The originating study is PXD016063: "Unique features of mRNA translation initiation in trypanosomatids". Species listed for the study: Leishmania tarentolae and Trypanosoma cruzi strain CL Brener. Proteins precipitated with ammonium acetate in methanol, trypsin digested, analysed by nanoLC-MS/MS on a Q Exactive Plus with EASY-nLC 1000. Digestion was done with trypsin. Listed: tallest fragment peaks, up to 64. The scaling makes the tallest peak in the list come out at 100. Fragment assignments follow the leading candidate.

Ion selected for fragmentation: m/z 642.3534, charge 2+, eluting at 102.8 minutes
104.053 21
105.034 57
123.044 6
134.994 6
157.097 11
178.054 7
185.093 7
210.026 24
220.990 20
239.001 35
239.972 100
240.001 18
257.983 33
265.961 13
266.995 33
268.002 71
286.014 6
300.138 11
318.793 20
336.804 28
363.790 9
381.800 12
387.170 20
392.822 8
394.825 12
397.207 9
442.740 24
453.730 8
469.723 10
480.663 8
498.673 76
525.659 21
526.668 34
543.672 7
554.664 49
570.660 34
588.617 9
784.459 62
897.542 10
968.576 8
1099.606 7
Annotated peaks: 784.46 y7 | 897.54 y8 | 968.58 y9 | 1099.61 y10 | 185.09 b2 | 387.17 b4 | 157.10 a2 | 104.05 Imm-M
Rank 1: SPMALPAEVLQK
P(correct): 90%
Theoretical neutral mass: 1282.6955 Da; Share of listed intensity explained: 15%; Cleavages seen: 4 of 11; Observed mass: 1282.692 Da